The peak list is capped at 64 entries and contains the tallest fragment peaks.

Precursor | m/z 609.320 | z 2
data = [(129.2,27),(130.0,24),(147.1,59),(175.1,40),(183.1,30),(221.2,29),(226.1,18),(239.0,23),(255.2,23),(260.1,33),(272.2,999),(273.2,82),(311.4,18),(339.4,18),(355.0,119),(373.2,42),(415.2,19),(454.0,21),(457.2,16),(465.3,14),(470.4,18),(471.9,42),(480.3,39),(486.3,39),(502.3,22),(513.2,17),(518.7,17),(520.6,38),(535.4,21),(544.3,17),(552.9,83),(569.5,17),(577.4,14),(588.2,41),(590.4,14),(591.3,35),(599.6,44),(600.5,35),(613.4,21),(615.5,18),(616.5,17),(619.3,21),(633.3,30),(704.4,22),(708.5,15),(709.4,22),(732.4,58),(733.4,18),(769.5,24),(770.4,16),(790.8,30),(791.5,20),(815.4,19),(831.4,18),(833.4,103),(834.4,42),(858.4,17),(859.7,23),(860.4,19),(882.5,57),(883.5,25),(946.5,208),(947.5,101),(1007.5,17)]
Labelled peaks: 175.1 = y1 +R; 272.2 = y2 +P; 552.9 = y10(2+); 633.3 = b6; 831.4 = b8 +VV; 946.5 = b9 +D; 255.2 = y2-NH3; 183.1 = a2; 947.5 = b9+i
First choice: LPGAM(+15.99)FVVDPR
ID confidence: 0.99
Modifications: oxidation on M5; Cleavages seen: 5 of 10; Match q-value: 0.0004; Protein's organism: Ruminiclostridium cellulolyticum; Observed mass: 1216.625 Da; Order taken from the database: P2-F6

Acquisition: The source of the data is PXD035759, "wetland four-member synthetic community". Recorded for this sample: organism: Ruminiclostridium cellulolyticum + Desulfovibrio vulgaris + Methanospirillum hungatei + Methanosaeta concilii; strain: H10 + Hildenborough + JF-1 + GP6; material: cells (quad-culture cell pellet); medium: modified VM medium with 10 g/L cellulose. Digestion enzyme: trypsin. Note that the data were acquired on LTQ Orbitrap Elite with HCD fragmentation. MS2 resolution: low (0.5 m/z tolerance).